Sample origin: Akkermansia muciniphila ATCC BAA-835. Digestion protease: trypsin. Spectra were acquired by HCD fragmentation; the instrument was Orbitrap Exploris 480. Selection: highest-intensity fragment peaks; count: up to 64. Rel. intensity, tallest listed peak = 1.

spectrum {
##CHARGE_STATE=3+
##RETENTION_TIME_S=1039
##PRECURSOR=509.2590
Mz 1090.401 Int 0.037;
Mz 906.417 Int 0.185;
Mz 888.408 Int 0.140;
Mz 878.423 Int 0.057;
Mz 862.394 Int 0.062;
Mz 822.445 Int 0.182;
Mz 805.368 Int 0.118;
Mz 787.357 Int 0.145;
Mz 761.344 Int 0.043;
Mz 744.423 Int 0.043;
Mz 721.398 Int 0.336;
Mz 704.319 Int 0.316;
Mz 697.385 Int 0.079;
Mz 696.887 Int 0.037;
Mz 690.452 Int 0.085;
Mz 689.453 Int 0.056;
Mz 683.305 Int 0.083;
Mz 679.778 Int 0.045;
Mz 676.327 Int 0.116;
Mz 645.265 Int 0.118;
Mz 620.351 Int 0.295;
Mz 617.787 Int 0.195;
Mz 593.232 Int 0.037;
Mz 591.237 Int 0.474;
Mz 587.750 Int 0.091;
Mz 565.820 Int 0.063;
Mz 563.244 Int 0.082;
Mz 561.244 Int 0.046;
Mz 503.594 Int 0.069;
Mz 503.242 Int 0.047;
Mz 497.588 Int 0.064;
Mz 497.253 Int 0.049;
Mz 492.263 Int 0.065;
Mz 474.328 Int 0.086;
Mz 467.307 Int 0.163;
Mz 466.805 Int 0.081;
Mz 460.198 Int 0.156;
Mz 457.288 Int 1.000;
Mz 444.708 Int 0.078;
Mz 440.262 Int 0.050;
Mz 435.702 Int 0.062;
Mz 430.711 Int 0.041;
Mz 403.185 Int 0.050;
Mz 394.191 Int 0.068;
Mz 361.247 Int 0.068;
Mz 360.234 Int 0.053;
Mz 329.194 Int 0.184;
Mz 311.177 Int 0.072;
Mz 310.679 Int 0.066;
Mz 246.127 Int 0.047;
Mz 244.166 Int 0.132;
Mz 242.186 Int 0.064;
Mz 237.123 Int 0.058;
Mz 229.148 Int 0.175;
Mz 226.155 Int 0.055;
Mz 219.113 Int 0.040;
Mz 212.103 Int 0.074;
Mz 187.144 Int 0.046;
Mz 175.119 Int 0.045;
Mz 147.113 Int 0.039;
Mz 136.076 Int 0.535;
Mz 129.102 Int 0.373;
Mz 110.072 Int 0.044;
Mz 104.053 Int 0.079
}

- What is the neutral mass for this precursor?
  Multiplying (m/z − 1.00728) by 3 gives a neutral mass of 1524.755 Da.

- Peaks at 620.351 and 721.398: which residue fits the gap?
  A difference of 101.047 is observed; it matches threonine (T), residue mass 101.048.

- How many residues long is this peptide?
  Residues: 13.

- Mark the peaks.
  104.053 [immonium M]; 129.102 [y1-H2O]; 136.076 [immonium Y]; 147.113 [y1]; 229.148 [y4²⁺]; 310.679 [y5²⁺]; 360.234 [y3]; 403.185 [b7²⁺]; 440.262 [y4-NH3]; 444.708 [b8-H2O²⁺]; 457.288 [y4]; 460.198 [b4]; 563.244 [a5]; 591.237 [b5]; 620.351 [y5]; 676.327 [a6]; 704.319 [b6]; 721.398 [y6]; 787.357 [b7-H2O]; 805.368 [b7]; 822.445 [y7]; 878.423 [a8]; 888.408 [b8-H2O]; 906.417 [b8]

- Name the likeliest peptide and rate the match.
  DRGMMLTTYPGRK
Match probability: 0.99